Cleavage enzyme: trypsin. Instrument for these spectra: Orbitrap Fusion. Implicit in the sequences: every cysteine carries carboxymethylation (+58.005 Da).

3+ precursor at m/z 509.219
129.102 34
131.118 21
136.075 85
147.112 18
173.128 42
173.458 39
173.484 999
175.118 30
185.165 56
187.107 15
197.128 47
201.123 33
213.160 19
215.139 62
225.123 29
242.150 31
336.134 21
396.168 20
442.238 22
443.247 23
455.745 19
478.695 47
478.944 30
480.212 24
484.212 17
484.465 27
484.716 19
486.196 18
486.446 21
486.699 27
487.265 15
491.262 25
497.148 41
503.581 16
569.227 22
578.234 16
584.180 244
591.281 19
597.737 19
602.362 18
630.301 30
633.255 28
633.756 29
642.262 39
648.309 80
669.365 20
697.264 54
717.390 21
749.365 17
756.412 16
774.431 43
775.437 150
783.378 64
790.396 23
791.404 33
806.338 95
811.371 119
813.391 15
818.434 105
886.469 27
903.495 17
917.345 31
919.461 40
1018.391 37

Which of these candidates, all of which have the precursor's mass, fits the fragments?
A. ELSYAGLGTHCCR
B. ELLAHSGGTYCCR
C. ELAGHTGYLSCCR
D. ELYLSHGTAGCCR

C (ELAGHTGYLSCCR).

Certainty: firm
Fragment assignments:
136.08,Y immonium
175.12,y1
215.14,a2
225.12,b2-H2O
242.15,LAG internal
336.13,y2
497.15,y3
569.23,y9-H2O(2+)
578.23,y9(2+)
584.18,y4
591.28,b6-H2O
597.74,y10-H2O(2+)
633.26,y11-H2O(2+)
633.76,y11-NH3(2+)
642.26,y11(2+)
648.31,b7-H2O
697.26,y5
811.37,b8-H2O
917.35,y7
1018.39,y8